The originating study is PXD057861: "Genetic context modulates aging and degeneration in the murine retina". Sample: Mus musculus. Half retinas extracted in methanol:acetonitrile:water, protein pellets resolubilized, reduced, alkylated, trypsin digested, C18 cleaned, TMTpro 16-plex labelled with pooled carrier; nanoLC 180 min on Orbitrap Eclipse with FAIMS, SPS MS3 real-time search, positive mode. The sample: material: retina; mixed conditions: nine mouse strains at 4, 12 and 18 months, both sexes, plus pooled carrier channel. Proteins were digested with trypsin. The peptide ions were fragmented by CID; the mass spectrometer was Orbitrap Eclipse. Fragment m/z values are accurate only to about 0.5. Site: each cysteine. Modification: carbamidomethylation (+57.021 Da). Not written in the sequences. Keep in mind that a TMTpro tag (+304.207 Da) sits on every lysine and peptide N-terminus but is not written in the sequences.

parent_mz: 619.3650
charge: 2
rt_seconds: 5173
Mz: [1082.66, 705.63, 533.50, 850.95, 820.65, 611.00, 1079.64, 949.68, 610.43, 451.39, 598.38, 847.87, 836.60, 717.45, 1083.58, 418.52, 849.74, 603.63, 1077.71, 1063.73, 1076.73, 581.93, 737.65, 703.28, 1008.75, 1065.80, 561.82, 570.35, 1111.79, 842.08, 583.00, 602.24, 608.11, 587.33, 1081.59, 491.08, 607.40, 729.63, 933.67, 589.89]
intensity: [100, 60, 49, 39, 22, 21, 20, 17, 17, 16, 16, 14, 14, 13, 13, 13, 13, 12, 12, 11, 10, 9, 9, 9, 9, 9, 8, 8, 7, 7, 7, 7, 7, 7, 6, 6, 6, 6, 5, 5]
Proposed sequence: IDGFVLNR (near certain, 99%)
Modifications: only the fixed ones
Molecular formula: C50[13C]7H93N13[15N]2O15
Intensity explained: 33%
Bonds covered: 6 of 7
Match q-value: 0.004
Taxon: Mus musculus
Measured neutral mass: 1236.715 Da
Order not fixed by the main ion series: G3-F4
Labelled peaks: 705.63: y6 | 820.65: y7 | 418.52: b1 | 533.50: b2 | 737.65: b4 | 836.60: b5 | 949.68: b6 | 1063.73: b7 | 610.43: prec-18^2+